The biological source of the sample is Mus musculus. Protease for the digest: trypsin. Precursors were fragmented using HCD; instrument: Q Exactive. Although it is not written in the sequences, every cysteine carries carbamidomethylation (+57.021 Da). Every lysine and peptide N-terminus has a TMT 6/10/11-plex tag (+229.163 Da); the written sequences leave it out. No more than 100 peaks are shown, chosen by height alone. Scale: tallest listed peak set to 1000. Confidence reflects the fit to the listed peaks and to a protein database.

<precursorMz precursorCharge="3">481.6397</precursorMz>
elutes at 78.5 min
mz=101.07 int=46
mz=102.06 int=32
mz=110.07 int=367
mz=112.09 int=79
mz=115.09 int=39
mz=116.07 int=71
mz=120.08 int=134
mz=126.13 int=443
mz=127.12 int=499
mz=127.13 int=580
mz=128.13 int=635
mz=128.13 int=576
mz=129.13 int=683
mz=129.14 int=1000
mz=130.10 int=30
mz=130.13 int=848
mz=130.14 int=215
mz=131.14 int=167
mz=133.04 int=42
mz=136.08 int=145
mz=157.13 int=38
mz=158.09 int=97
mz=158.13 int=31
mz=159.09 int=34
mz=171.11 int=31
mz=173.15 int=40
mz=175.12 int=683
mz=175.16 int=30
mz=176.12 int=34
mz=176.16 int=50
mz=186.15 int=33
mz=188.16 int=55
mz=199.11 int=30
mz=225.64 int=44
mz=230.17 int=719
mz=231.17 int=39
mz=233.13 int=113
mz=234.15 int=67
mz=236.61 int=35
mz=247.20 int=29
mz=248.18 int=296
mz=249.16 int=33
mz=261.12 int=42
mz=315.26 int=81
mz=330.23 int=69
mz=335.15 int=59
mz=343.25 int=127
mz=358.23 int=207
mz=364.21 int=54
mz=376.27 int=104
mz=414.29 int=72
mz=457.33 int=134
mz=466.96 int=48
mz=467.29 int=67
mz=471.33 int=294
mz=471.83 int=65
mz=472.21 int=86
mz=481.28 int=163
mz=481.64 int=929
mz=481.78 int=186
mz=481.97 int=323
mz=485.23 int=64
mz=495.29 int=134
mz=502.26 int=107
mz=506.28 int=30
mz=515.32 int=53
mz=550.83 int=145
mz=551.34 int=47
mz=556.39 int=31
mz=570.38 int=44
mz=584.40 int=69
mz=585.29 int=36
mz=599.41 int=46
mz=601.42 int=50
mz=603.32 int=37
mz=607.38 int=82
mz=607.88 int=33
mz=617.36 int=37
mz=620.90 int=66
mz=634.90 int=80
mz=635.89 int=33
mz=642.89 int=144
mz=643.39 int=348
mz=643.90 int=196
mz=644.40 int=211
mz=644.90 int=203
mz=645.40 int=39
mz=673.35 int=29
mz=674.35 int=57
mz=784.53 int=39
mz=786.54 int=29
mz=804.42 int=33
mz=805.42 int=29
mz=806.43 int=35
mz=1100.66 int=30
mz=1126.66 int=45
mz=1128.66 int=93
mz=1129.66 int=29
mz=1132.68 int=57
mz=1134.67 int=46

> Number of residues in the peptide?
Peptide length = 9 residues.

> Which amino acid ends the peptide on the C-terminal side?
It is arginine (R).

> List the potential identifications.
LAGLKPTER
Est. probability: 0.99

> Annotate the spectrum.
129.14 reporter ion; 481.64 precursor+++; 130.13 reporter ion; 230.17 tag ion; 175.12 y1; 129.13 reporter ion; 128.13 reporter ion; 127.13 reporter ion; 128.13 reporter ion; 127.12 reporter ion; 126.13 reporter ion; 481.97 precursor+++ 13C; 471.33 b5++; 130.14 reporter ion; 131.14 reporter ion; 550.83 y8++; 343.25 b1; 502.26 y4; 158.09 y1-NH3; 315.26 a1; 634.90 b8++; 112.09 immonium R-NH3; 414.29 b2; 584.40 b4; 471.83 b5++ 13C; 485.23 y4-NH3; 515.32 y7++; 551.34 y8++ 13C; 599.41 internal AGLK; 570.38 b7++; 231.17 tag ion 13C; 176.12 y1 13C; 102.06 immonium E; 1100.66 y8

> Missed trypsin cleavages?
Zero missed sites.

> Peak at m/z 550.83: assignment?
What appears at m/z 550.83 is y8++, namely the last 8 residues (AGLKPTER), charge 2+.

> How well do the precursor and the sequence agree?
m/z calculated: 481.6414. Resulting error: -3.4 ppm.

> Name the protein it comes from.
Vacuolar protein sorting-associated protein 18 homolog (Vps18, Q8R307), residues 477 to 485.